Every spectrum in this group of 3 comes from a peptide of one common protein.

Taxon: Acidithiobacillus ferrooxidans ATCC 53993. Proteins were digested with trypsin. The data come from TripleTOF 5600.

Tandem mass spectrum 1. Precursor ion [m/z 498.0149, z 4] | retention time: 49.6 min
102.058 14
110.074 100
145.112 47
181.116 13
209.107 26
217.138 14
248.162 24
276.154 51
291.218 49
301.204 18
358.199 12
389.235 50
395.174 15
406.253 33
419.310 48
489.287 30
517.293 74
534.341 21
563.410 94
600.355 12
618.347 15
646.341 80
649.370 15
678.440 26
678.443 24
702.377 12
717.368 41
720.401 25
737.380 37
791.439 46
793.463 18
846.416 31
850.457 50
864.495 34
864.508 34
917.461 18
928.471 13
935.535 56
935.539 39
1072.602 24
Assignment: (+144.10)-MIQEAEAHAADDK(+144.10)K(+144.10)
Probability: 0.99
Other candidates: none in contention
Labelled peaks: 276.154 (b1) | 291.218 (y1) | 358.199 (y7(3+)) | 389.235 (b2) | 517.293 (b3) | 563.410 (y2) | 646.341 (b4) | 678.440 (y3) | 717.368 (b5) | 793.463 (y4) | 846.416 (b6) | 864.508 (y5) | 917.461 (b7) | 935.539 (y6) | 1072.602 (y7)

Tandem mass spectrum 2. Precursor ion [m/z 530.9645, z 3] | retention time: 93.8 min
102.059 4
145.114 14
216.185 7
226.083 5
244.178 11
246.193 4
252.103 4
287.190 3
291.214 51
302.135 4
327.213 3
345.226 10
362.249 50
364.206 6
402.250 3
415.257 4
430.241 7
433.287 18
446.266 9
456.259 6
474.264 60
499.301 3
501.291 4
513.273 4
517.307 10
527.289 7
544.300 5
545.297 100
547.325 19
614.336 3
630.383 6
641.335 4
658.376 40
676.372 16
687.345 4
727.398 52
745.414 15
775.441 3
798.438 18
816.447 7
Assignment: (+144.10)-VTEAISAVENAAK(+144.10)
Probability: 0.99
Other candidates: none in contention
Labelled peaks: 216.185 (a1) | 244.178 (b1) | 291.214 (y1) | 302.135 (int(TEA)) | 327.213 (b2-H2O) | 345.226 (b2) | 362.249 (y2) | 433.287 (y3) | 446.266 (a3) | 456.259 (b3-H2O) | 474.264 (b3) | 517.307 (a4) | 527.289 (b4-H2O) | 545.297 (b4) | 547.325 (y4) | 658.376 (y5-H2O) | 676.372 (y5) | 727.398 (b6-H2O) | 745.414 (b6) | 775.441 (y6) | 798.438 (b7-H2O) | 816.447 (b7)

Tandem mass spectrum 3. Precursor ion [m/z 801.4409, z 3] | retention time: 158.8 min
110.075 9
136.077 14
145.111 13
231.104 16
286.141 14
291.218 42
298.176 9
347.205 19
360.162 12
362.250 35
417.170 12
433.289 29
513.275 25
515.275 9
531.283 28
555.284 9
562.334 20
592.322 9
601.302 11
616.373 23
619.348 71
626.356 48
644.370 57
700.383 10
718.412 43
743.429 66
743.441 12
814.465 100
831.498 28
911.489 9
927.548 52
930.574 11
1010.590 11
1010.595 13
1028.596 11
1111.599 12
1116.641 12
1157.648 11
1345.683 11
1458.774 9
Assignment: (+144.10)-TTPSIVAITEEGEVLVGEAAK(+144.10)
Probability: 0.99
Other candidates: none in contention
Labelled peaks: 291.218 (y1) | 298.176 (int(PSI)) | 347.205 (b2) | 362.250 (y2) | 433.289 (y3) | 513.275 (b4-H2O) | 531.283 (b4) | 562.334 (y4) | 616.373 (a5) | 619.348 (y5) | 626.356 (b5-H2O) | 644.370 (b5) | 718.412 (y6) | 743.441 (b6) | 814.465 (b7) | 831.498 (y7) | 927.548 (b8) | 930.574 (y8) | 1010.595 (b9-H2O) | 1028.596 (b9) | 1116.641 (y10) | 1157.648 (b10)

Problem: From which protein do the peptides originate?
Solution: Chaperone protein DnaK (dnaK, B5ENA3).

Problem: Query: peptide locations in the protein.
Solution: TTPSIVAITEEGEVLVGEAAK (35-55), MIQEAEAHAADDKK (515-528), VTEAISAVENAAK (564-576).

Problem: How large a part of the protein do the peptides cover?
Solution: Sequence coverage: 48/634 residues, 8%.